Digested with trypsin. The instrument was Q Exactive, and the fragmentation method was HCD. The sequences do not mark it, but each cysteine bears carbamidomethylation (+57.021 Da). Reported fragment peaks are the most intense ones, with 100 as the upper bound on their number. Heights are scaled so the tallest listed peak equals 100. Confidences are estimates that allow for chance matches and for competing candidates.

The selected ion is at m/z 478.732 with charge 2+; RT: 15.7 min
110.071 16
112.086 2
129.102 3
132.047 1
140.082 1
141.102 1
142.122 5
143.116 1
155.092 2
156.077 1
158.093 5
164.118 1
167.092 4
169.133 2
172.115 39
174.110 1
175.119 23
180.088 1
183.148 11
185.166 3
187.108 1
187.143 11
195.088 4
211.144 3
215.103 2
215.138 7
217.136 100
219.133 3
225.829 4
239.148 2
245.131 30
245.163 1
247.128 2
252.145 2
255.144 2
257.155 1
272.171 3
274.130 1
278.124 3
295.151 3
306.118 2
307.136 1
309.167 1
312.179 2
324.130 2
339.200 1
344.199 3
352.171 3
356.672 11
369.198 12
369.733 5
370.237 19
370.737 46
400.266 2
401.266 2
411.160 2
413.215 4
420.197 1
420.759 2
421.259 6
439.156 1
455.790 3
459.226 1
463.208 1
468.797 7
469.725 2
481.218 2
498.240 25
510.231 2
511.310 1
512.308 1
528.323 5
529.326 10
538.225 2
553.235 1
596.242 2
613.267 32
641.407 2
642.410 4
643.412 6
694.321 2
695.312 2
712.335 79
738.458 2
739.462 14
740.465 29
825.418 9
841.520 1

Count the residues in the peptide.
It contains 8 residues.

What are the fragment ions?
y1 +R = 175.12 | y2 +H = 312.18 | y3 +G = 369.20 | y4 +E = 498.24 | y5 +D = 613.27 | y5^2+ = 307.14 | y6 +V = 712.34 | y6^2+ = 356.67 | y7 +I = 825.42 | y7^2+ = 413.22 | b2 +MI = 245.13 | b3 +V = 344.20 | b4 +D = 459.23 | y1-NH3 = 158.09 | y2-NH3 = 295.15 | y3-NH3 = 352.17 | y4-NH3 = 481.22 | y5-NH3 = 596.24 | y6-H2O = 694.32 | y6-NH3 = 695.31 | a2 = 217.14 | precursor-H2O^2+ = 469.73 | int. GH-CO = 167.09 | int. VD-CO = 187.11 | int. GH = 195.09 | int. VD = 215.10 | int. EGH-H2O = 306.12 | int. EGH = 324.13 | int. DEGH = 439.16 | immonium H = 110.07 | immonium R-NH3 = 112.09

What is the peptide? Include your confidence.
MIVDEGHR
Probability: 0.99
Alternatives: none

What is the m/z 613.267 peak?
m/z 613.267 is assigned as y5, that is, the last 5 residues (DEGHR), charge 1+.

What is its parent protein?
SWI/SNF-related matrix-associated actin-dependent regulator of chromatin subfamily A member 2 (SMARCA2, P51531), residues 848 to 855; number of other genes with the same peptide: 1.

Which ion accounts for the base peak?
The m/z 217.136 peak is a2, meaning the first 2 residues (MI), charge 1+, minus CO.